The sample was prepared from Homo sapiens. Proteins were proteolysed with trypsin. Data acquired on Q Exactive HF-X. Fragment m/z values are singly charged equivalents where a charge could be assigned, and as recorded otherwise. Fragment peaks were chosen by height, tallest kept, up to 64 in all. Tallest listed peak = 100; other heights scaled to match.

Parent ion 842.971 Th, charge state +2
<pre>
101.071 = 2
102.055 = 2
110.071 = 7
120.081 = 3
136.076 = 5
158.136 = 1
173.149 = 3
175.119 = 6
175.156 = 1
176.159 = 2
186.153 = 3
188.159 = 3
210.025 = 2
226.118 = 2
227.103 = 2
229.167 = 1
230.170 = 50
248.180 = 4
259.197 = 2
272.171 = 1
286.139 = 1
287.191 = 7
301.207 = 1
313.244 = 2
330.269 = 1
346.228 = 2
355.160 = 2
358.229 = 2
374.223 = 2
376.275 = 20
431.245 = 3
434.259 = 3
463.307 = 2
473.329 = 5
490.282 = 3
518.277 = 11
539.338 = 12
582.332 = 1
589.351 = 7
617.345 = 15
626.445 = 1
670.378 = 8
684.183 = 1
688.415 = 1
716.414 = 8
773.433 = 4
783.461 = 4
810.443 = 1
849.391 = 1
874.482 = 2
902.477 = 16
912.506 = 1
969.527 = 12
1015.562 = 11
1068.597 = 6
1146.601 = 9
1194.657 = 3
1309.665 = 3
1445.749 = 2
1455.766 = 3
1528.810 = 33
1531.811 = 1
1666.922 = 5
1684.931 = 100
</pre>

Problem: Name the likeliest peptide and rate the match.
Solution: (tmt)-GSGSVVGELMYK(tmt)
Match probability: 99%

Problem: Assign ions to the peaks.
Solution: y(1) (376.275); y(2) (539.338); y(3) (670.378); y(4) (783.461); y(5) (912.506); y(6) (969.527); y(7) (1068.597); b(1) (287.191); b(2) (374.223); b(3) (431.245); b(4) (518.277); b(5) (617.345); b(6) (716.414); b(7) (773.433); b(8) (902.477); b(9) (1015.562); b(10) (1146.601); b(11) (1309.665); a(1) (259.197); a(2) (346.228); a(4) (490.282); a(5) (589.351); a(6) (688.415); a(8) (874.482); precursor (1684.931); internal VGE (286.139); imm. E (102.055); imm. Y (136.076); intact tag (230.170)

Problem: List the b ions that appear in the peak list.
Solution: b1, b2, b3, b4, b5, b6, b7, b8, b9, b10 and b11.

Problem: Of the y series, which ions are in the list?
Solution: y1, y2, y3, y4, y5, y6 and y7.

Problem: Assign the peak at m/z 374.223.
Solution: That's b(2) at m/z 374.223, in other words the first 2 residues (GS), charge 1+.

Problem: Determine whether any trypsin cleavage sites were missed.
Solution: None present.